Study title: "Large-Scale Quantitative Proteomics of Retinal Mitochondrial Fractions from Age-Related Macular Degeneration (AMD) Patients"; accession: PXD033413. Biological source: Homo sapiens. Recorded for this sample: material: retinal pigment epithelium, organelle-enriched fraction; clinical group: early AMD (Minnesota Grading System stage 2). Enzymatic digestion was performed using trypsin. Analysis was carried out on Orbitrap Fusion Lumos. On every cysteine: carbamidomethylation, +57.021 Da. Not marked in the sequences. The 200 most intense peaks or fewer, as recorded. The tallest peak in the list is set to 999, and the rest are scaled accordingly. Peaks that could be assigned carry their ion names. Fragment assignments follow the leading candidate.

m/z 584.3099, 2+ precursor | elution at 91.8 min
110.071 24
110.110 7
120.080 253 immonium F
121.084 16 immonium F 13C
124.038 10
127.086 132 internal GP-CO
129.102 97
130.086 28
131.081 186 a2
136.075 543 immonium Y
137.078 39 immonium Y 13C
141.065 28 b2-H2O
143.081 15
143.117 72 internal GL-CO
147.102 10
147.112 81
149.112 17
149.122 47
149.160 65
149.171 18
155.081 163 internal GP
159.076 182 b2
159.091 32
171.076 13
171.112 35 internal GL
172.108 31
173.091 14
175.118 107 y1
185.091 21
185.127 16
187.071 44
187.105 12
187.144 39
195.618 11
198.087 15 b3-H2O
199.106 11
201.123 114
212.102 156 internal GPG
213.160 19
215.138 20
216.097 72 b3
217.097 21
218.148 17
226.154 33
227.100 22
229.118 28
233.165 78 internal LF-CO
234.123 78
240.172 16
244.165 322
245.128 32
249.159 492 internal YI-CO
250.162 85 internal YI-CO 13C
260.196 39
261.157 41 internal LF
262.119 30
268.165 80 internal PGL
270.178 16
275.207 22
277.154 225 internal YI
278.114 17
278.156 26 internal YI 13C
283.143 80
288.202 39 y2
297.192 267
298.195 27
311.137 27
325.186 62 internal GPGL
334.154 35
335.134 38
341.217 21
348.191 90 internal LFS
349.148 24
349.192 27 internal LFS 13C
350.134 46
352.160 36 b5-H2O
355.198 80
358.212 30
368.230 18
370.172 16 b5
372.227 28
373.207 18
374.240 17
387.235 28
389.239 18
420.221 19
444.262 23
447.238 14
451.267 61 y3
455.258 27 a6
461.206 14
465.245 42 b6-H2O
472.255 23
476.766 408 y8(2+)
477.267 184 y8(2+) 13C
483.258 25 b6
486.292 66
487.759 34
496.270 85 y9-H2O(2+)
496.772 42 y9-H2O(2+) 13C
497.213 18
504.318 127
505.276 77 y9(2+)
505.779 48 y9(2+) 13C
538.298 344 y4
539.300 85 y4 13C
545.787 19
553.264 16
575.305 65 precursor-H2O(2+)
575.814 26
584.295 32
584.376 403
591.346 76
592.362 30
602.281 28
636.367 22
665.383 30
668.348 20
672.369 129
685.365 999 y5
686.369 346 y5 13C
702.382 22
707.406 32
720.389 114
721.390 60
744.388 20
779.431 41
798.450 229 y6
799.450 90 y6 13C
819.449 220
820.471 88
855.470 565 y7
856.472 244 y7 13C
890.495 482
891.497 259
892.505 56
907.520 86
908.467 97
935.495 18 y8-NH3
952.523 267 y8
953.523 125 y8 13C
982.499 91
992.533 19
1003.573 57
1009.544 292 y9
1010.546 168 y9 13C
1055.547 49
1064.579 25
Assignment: SAGPGLFSYIR
Assignment confidence: 99%
Next best: none found
Modifications: none
Theoretical neutral mass: 1166.6084 Da
Precursor mass error: -2.7 ppm
Cleavages seen: 9 of 10
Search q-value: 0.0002
Source protein: Amino acid transporter heavy chain SLC3A2 (SLC3A2, P08195)
Residues: 545-555
Measured neutral mass: 1166.605 Da
Order not shown by the fragments: S1-A2